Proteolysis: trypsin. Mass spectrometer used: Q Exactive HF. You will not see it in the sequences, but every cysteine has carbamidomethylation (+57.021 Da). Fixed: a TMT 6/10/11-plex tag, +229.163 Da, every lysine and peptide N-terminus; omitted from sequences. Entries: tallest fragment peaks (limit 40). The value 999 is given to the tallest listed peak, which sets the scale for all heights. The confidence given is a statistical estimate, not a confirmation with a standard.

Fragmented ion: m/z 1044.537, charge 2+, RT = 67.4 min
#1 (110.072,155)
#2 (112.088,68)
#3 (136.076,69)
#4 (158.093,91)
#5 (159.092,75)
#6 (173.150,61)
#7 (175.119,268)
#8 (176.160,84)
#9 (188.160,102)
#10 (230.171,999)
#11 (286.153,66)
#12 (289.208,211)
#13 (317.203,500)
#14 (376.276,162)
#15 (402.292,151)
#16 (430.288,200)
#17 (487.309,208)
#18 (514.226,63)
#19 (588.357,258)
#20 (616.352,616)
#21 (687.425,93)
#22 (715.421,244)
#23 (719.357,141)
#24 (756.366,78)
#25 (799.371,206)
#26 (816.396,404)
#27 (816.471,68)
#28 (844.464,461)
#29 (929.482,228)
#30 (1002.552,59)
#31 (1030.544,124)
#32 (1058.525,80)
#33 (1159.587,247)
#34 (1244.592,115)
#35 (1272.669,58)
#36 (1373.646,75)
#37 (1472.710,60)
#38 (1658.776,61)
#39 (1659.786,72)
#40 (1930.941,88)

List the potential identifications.
#1 SLGEVEWELPGSGSQQR (secure)

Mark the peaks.
112.088  Imm-R-NH3
158.093  y1-NH3
159.092  Imm-W
175.119  y1
230.171  tag ion
286.153  y2-NH3
289.208  a1
317.203  b1
402.292  a2
430.288  b2
487.309  b3
514.226  PGSGSQ internal
588.357  a4
616.352  b4
687.425  a5
715.421  b5
799.371  y8-NH3
816.396  y8
816.471  a6
844.464  b6
929.482  y9
1002.552  a7
1030.544  b7
1058.525  y10
1159.587  b8
1272.669  b9
1373.646  y12
1472.710  y13
1658.776  y15
1659.786  y15 13C

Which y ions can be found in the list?
y1, y8, y9, y10, y12, y13 and y15.

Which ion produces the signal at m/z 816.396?
m/z 816.396 represents y8, namely the last 8 residues (PGSGSQQR), charge 1+.

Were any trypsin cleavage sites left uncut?
Missed sites: 0.

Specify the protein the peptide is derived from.
Nestin (Nes, Q6P5H2), residues 1216 to 1232.